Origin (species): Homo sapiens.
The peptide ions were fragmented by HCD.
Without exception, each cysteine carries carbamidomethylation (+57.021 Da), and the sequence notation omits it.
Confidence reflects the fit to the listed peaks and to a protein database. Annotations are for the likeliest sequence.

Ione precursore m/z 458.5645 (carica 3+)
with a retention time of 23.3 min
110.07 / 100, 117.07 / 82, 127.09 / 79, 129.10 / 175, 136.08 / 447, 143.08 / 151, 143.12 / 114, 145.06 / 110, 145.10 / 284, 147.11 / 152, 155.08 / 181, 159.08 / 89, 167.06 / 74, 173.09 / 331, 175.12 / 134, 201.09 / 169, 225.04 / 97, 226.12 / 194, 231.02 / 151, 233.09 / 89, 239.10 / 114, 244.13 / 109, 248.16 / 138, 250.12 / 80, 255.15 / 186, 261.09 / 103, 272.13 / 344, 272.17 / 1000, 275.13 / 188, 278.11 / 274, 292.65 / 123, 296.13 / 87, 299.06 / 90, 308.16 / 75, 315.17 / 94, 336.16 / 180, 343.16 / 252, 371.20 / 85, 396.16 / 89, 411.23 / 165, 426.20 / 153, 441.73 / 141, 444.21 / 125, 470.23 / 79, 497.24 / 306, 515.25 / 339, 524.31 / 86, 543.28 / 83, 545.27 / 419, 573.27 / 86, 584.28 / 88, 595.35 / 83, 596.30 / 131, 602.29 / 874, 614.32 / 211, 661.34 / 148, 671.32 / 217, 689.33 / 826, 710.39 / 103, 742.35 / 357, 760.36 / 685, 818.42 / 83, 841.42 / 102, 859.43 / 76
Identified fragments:
y(1) +R 175.12
y(2) +P 272.17
y(5) +SGE 545.27
y(6) +G 602.29
y(7) +S 689.33
y(8) +A 760.36
y(9) +V 859.43
b(2) +AT 173.09
b(3) +A 244.13
b(4) +A 315.17
b(5) +E 444.21
b(6) +A 515.25
b(7) +V 614.32
y(2)-NH3 255.15
y(6)-H2O 584.28
y(6)-H2O++ 292.65
y(7)-H2O 671.32
y(7)-H2O++ 336.16
y(8)-H2O 742.35
y(9)-H2O 841.42
b(2)-H2O 155.08
b(3)-H2O 226.12
b(5)-H2O 426.20
b(6)-H2O 497.24
a(2) 145.10
internal SG-CO 117.07
internal AA 143.08
internal SG 145.06
internal AS 159.08
internal AE 201.09
internal AAE 272.13
internal AAEA 343.16
internal AEAV 371.20
Likeliest peptide: ATAAEAVASGSGEPR
Confidence in the match: confident, 99%
PTMs: none
Elemental formula: C55H92N18O23
Monoisotopic mass: 1372.6583 Da
Precursor error: +9.7 ppm
Intensity explained: 69%
Bond coverage: 11 of 14
Protein: Hypoxia-inducible factor 1-alpha inhibitor (HIF1AN, Q9NWT6)
Measured neutral mass: 1372.672 Da